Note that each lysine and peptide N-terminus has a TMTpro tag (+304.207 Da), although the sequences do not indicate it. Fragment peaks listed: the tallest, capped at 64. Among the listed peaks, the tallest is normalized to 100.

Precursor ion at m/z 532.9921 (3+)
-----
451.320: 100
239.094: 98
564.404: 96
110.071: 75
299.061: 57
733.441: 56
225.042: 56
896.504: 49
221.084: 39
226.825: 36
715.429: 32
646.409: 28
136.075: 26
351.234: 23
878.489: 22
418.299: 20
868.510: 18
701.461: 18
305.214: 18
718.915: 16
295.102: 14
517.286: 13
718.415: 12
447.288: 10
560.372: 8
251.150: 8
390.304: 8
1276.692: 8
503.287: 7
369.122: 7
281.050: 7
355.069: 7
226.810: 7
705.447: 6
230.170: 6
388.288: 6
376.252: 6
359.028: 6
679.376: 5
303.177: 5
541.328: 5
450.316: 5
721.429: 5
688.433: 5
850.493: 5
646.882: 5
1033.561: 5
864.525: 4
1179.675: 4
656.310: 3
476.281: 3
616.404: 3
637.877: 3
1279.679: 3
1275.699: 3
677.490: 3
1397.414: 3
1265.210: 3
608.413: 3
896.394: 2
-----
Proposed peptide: IDLSYHLK
Estimated probability: 99%
Cleavages seen: 6 of 7 | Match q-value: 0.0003 | Source protein: Osmotically inducible protein OsmC (yhfA, Q6MNU5) | Residues: 87-94 | Precursor neutral mass: 1595.954 Da | Order taken from the database: D2-L3
Marked peaks: immonium H (110.071), immonium Y (136.075), internal-HL (251.150), whole tag (305.214), y3(2+) (351.234), a1 (390.304), b1 (418.299), y1 (451.320), y5(2+) (476.281), b6(2+) (517.286), y2 (564.404), b3 (646.409), y3 (701.461), a4 (705.447), b4-H2O (715.429), b4 (733.441), y4 (864.525), a5 (868.510), b5-H2O (878.489), b5 (896.504), b6 (1033.561), y7 (1179.675)

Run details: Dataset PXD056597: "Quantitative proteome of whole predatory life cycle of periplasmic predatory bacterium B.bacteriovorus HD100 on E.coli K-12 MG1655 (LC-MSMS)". Sample origin: Bdellovibrio bacteriovorus HD100. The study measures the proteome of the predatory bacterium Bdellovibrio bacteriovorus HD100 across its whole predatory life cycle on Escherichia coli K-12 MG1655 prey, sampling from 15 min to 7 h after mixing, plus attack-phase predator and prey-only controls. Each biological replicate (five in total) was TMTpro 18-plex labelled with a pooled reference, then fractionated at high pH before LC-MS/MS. Conditions of this sample: strain: HD100 and K-12 MG1655; material: cell pellet; genotype: wild type; medium: Ca/HEPES buffer. Enzymatic digestion was performed using trypsin. Spectra were acquired on Orbitrap Fusion Lumos.